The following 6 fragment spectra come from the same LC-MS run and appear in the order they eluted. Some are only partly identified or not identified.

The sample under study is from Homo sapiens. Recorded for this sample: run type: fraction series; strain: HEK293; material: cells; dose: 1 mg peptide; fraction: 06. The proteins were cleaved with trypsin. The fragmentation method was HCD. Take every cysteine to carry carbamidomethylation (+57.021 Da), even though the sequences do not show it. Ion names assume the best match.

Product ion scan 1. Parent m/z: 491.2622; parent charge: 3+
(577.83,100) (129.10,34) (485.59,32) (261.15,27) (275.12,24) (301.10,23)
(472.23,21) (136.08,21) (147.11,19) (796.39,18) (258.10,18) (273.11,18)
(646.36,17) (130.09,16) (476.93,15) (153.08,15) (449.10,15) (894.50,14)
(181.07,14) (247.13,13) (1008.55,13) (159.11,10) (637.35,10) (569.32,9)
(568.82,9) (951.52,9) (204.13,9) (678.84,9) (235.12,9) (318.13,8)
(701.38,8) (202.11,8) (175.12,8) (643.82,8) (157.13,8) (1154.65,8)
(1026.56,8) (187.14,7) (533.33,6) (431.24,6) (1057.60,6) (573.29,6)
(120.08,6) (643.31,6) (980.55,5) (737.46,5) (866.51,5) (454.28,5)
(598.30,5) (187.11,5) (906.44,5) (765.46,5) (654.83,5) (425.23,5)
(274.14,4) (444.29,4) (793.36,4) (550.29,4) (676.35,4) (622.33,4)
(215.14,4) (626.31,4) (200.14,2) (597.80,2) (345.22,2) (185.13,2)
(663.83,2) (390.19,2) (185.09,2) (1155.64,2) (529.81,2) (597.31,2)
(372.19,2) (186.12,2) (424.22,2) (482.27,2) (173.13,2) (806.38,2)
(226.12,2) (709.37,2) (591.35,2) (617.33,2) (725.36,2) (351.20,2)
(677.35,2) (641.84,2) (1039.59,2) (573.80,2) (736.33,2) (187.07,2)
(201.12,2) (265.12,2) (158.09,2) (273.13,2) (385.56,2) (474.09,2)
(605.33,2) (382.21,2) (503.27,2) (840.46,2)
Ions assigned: 147.11 -> y1, 204.13 -> y2, 261.15 -> y3, 390.19 -> y4, 701.38 -> y7, 1057.60 -> y10, 1154.65 -> y11, 577.83 -> y11(2+), 385.56 -> y11(3+), 646.36 -> y12(2+), 431.24 -> y12(3+), 181.07 -> b1, 318.13 -> b2, 129.10 -> y1-H2O, 130.09 -> y1-NH3, 186.12 -> y2-H2O, 187.11 -> y2-NH3, 372.19 -> y4-H2O, 840.46 -> y8-NH3, 1039.59 -> y10-H2O, 568.82 -> y11-H2O(2+), 569.32 -> y11-NH3(2+), 637.35 -> y12-H2O(2+), 597.31 -> b10-H2O(2+), 597.80 -> b10-NH3(2+), 626.31 -> b11-NH3(2+), 654.83 -> b12-NH3(2+), 153.08 -> a1, 485.59 -> prec-NH3(3+), 173.13 -> int(SI-CO), 185.09 -> int(PS), 187.07 -> int(EG), 187.14 -> int(TL-CO), 201.12 -> int(SI), 215.14 -> int(TL), 235.12 -> int(HP), 454.28 -> int(PSIR)
Proposed peptide: [Carbamyl]-HHPSIRPTLEGGK, 0.99
Formula: C63H102N22O19
Calculated monoisotopic mass: 1470.7692 Da
Bond coverage: 8 of 12
Protein: Electron transfer flavoprotein-ubiquinone oxidoreductase, mitochondrial (ETFDH, Q16134)

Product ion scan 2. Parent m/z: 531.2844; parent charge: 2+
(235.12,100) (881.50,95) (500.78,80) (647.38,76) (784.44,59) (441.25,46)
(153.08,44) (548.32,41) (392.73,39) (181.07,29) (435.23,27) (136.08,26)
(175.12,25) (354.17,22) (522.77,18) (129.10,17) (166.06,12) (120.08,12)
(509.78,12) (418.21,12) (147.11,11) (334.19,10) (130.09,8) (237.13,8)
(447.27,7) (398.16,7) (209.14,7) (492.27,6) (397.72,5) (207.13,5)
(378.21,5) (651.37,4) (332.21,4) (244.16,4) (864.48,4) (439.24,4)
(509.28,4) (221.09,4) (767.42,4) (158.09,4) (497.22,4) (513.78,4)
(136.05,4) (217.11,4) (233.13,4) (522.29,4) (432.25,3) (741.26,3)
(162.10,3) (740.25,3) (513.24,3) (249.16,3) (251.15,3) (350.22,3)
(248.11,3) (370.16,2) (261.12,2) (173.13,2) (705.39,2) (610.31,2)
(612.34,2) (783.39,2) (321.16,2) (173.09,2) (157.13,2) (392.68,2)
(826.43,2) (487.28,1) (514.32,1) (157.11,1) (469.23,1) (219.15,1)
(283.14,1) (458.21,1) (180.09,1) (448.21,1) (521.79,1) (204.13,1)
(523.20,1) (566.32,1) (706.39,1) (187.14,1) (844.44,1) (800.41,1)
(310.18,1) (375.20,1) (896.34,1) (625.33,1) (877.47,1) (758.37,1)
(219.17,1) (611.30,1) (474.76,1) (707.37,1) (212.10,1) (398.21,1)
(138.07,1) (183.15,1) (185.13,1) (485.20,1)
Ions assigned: 175.12 -> y1, 435.23 -> y3, 548.32 -> y4, 647.38 -> y5, 784.44 -> y6, 392.73 -> y6(2+), 881.50 -> y7, 441.25 -> y7(2+), 181.07 -> b1, 157.11 -> y1-H2O, 158.09 -> y1-NH3, 321.16 -> y2-NH3, 418.21 -> y3-NH3, 767.42 -> y6-NH3, 864.48 -> y7-NH3, 153.08 -> a1, 522.77 -> prec-NH3(2+), 207.13 -> int(PH-CO), 209.14 -> int(HV-CO), 233.13 -> int(PY-CO), 235.12 -> int(PH), 237.13 -> int(HV), 261.12 -> int(PY), 334.19 -> int(PHV), 350.22 -> int(HVL), 447.27 -> int(PHVL), 136.08 -> Y immonium
Proposed peptide: [Carbamyl]-HPHVLPYR, 0.99
Formula: C49H72N16O11
Calculated monoisotopic mass: 1060.5566 Da
Bond coverage: 6 of 7
Protein: Small subunit processome component 20 homolog (UTP20, O75691)

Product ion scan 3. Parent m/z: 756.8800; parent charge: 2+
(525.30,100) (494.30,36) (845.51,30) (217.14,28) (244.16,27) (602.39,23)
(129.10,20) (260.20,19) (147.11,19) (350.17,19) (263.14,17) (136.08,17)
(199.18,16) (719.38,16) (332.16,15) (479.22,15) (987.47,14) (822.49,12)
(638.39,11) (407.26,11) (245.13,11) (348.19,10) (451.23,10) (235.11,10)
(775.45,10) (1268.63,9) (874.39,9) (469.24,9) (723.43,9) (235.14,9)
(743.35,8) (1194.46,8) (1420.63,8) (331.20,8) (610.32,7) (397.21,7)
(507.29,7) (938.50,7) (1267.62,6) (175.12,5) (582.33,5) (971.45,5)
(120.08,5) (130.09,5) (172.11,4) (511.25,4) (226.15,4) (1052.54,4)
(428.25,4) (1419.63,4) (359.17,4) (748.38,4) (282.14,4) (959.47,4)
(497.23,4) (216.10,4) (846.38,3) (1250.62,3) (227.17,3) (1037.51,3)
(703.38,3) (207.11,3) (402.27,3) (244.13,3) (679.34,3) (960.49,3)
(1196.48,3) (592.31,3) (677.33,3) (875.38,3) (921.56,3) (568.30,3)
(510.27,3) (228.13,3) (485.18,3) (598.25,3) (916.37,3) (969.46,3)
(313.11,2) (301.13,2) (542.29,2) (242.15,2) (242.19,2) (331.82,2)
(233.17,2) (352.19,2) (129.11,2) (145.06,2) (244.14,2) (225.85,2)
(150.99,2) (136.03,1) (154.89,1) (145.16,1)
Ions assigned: 147.11 -> y1, 244.16 -> y2, 331.20 -> y3, 428.25 -> y4, 525.30 -> y5, 638.39 -> y6, 775.45 -> y7, 938.50 -> y8, 1052.54 -> y9, 1267.62 -> y11, 245.13 -> b2, 359.17 -> b3, 874.39 -> b7, 987.47 -> b8, 1268.63 -> b11, 129.10 -> y1-H2O, 130.09 -> y1-NH3, 226.15 -> y2-H2O, 507.29 -> y5-H2O, 568.30 -> y10-H2O(2+), 1250.62 -> y11-NH3, 969.46 -> b8-H2O, 217.14 -> a2, 959.47 -> a8, 282.14 -> int(PPS), 136.08 -> Y immonium
Proposed peptide: MLNTNYHLPPSPK with an M+1 precursor, 0.90
Formula: C68H106N18O19S
Calculated monoisotopic mass: 1510.7602 Da
Bond coverage: 11 of 12
Protein: ATP synthase F(0) complex subunit 8 (MT-ATP8, P03928)

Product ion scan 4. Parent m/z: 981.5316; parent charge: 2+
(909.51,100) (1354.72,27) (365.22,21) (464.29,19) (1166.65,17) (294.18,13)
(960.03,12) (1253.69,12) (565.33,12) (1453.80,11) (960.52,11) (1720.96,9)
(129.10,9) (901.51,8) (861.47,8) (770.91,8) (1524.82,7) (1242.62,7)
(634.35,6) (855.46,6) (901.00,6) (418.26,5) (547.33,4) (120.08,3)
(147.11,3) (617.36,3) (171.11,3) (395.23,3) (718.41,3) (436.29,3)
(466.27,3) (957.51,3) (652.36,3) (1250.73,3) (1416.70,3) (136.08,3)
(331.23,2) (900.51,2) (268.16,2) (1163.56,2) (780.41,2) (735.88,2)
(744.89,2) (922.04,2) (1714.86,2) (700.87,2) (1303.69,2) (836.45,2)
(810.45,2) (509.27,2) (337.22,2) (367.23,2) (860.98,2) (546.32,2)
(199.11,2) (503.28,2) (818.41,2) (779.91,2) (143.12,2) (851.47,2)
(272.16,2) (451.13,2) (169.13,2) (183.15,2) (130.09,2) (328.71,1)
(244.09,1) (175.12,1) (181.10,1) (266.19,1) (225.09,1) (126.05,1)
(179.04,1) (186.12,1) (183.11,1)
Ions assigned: 147.11 -> y1, 331.23 -> y3, 418.26 -> y4, 546.32 -> y5, 617.36 -> y6, 718.41 -> y7, 855.46 -> y8, 1166.65 -> y11, 1253.69 -> y12, 1354.72 -> y13, 1453.80 -> y14, 1524.82 -> y15, 1720.96 -> y17, 860.98 -> y17(2+), 909.51 -> y18(2+), 509.27 -> b5, 129.10 -> y1-H2O, 130.09 -> y1-NH3, 900.51 -> y18-H2O(2+), 901.00 -> y18-NH3(2+), 143.12 -> int(VA-CO), 171.11 -> int(VA), 268.16 -> int(PVA), 294.18 -> int(PPV), 365.22 -> int(PPVA), 464.29 -> int(PPVAV), 565.33 -> int(PPVAVT)
Proposed peptide: [Carbamyl]-TPPVAVTSPITHTAQSALK, 0.99
Formula: C86H144N24O28
Calculated monoisotopic mass: 1961.0582 Da
Bond coverage: 14 of 18
Protein: Neuron navigator 1 (NAV1, Q8NEY1)

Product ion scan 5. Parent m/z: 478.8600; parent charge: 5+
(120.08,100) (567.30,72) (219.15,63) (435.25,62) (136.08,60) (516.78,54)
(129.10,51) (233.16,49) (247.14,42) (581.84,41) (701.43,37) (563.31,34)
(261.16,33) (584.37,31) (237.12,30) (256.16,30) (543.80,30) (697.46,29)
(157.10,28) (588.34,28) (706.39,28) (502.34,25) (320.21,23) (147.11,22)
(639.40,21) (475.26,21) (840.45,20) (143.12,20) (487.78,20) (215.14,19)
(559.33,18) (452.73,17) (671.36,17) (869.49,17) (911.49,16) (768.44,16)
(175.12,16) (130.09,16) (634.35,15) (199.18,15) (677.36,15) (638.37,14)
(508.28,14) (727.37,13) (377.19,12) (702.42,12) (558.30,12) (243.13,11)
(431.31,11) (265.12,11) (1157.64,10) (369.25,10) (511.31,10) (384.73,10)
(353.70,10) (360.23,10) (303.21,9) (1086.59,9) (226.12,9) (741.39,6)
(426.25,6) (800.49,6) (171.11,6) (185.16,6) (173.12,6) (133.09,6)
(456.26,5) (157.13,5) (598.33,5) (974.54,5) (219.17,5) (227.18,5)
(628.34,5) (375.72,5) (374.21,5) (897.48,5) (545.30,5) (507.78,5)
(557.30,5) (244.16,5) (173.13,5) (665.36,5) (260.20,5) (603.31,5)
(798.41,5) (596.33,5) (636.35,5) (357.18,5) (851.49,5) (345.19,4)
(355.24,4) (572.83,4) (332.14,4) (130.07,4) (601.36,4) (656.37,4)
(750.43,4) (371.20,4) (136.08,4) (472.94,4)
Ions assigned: 147.11 -> y1, 303.21 -> y2, 431.31 -> y3, 502.34 -> y4, 639.40 -> y5, 320.21 -> y5(2+), 768.44 -> y6, 384.73 -> y6(2+), 869.49 -> y7, 435.25 -> y7(2+), 516.78 -> y8(2+), 567.30 -> y9(2+), 563.31 -> y14(3+), 596.33 -> y15(3+), 634.35 -> y16(3+), 677.36 -> y17(3+), 247.14 -> b2, 360.23 -> b3, 603.31 -> b5, 1086.59 -> b9, 543.80 -> b9(2+), 1157.64 -> b10, 129.10 -> y1-H2O, 130.09 -> y1-NH3, 375.72 -> y6-H2O(2+), 851.49 -> y7-H2O, 426.25 -> y7-H2O(2+), 507.78 -> y8-H2O(2+), 558.30 -> y9-H2O(2+), 219.15 -> a2, 475.26 -> prec-NH3(5+), 143.12 -> int(AV-CO), 171.11 -> int(AV), 215.14 -> int(LE-CO), 233.16 -> int(FL-CO), 237.12 -> int(TY-CO), 243.13 -> int(LE), 261.16 -> int(FL), 265.12 -> int(TY), 357.18 -> int(LEN), 456.26 -> int(IRDA), 120.08 -> F immonium, 136.08 -> Y immonium, 508.28 -> y8-H2O(2+) M+1
Proposed peptide: VFLENVIRDAVTYTEHAKRK with an M+1 precursor, 0.60 or VFLEN[Deamidated]VIRDAVTYTEHAKRK, 0.30
A deamidated peptide is hard to tell from a heavier isotope of the unmodified one.
Protein: Histone H4 (H4C1, P62805)

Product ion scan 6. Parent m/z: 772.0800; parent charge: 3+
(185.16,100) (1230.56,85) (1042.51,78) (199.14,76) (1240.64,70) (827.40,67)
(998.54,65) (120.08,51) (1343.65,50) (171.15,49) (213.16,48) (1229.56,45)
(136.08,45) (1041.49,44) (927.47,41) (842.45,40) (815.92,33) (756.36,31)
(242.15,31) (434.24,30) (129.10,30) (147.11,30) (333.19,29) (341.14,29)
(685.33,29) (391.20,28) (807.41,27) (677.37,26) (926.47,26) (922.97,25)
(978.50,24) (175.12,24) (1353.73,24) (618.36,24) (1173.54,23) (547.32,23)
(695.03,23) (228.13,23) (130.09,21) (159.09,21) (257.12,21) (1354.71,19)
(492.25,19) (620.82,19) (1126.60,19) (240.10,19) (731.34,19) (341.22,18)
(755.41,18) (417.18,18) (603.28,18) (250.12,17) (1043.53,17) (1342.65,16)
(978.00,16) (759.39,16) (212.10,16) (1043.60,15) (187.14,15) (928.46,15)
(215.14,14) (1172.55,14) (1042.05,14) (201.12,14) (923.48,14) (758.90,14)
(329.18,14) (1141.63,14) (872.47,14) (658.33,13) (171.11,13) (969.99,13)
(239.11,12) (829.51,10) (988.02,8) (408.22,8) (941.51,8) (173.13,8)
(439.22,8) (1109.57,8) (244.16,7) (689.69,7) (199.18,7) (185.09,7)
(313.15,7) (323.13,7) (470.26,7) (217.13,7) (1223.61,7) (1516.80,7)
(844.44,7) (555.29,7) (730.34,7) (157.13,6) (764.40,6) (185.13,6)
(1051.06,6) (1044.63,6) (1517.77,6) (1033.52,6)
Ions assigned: 147.11 -> y1, 333.19 -> y2, 434.24 -> y3, 547.32 -> y4, 618.36 -> y5, 755.41 -> y6, 842.45 -> y7, 941.51 -> y8, 998.54 -> y9, 1126.60 -> y10, 1240.64 -> y11, 620.82 -> y11(2+), 1353.73 -> y12, 677.37 -> y12(2+), 1516.80 -> y13, 758.90 -> y13(2+), 815.92 -> y14(2+), 872.47 -> y15(2+), 1051.06 -> y18(2+), 213.16 -> b2, 341.22 -> b3, 129.10 -> y1-H2O, 130.09 -> y1-NH3, 1109.57 -> y10-NH3, 555.29 -> y10-NH3(2+), 1223.61 -> y11-NH3, 807.41 -> y14-NH3(2+), 978.00 -> y17-H2O(2+), 978.50 -> y17-NH3(2+), 1042.05 -> y18-H2O(2+), 1354.71 -> b12-H2O, 185.16 -> a2, 329.18 -> int(TLN), 391.20 -> int(LNY), 136.08 -> Y immonium, 159.09 -> W immonium, 759.39 -> y13(2+) M+1
Proposed peptide: VLQQTLNYINQGVSHALTWK with an M+1 precursor, 0.85 or none of these, 0.15
Formula: C105H165N29O30
Calculated monoisotopic mass: 2312.2277 Da
Bond coverage: 17 of 19
Protein: Importin-7 (IPO7, O95373)